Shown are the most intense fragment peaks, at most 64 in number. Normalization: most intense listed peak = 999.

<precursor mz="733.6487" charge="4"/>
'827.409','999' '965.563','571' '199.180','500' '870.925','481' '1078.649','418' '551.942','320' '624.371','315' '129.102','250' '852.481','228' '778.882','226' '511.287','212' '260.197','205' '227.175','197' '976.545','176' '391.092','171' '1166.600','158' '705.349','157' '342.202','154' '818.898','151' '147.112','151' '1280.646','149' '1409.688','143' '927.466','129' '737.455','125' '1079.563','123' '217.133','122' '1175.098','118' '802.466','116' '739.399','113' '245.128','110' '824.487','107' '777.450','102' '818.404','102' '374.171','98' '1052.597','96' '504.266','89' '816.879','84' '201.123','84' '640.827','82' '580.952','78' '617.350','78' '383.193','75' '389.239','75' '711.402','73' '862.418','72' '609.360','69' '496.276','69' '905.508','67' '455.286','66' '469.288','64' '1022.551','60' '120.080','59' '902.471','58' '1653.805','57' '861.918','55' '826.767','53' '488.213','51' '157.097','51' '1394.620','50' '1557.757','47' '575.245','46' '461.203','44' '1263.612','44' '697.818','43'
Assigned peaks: y15(2+) (827.409); b9 (965.563); a2 (199.180); y16(2+) (870.925); b10 (1078.649); y15(3+) (551.942); y1-H2O (129.102); b8 (852.481); y14(2+) (778.882); y2 (260.197); b2 (227.175); y11 (1166.600); y13(2+) (705.349); b3 (342.202); y15-NH3(2+) (818.898); y1 (147.112); y12 (1280.646); y13 (1409.688); y17(2+) (927.466); y10 (1079.563); int(PF-CO) (217.133); y22(2+) (1175.098); y7 (802.466); int(PF) (245.128); a8 (824.487); b7-H2O (777.450); y15-H2O(2+) (818.404); int(PFE) (374.171); y4 (504.266); int(LS) (201.123); y12(2+) (640.827); y16(3+) (580.952); y5 (617.350); int(PDGL) (383.193); y3 (389.239); y16-NH3(2+) (862.418); int(PDGLLL) (609.360); int(PDGLL) (496.276); b4 (455.286); y9 (1022.551); immonium F (120.080); y25(3+) (902.471); y15 (1653.805); y16-H2O(2+) (861.918); int(PFEN) (488.213); int(PFENS) (575.245); int(SPFE) (461.203); y12-NH3 (1263.612)
Best match: IIDIKPDGLLLSPFENSGGYGKLDEIK
Certainty: 99%
Modifications: none
Calculated monoisotopic mass: 2930.5641 Da
Backbone bonds with an ion: 21 of 26
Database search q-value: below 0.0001
Order taken from the database: P6-G8, G19-Y20, G21-K22

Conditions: The sample was prepared from Prevotella intermedia ATCC 25611 = DSM 20706. Conditions of this sample: strain: ATCC 25611. Digest: trypsin. What were the spectra measured on? Orbitrap Fusion Lumos.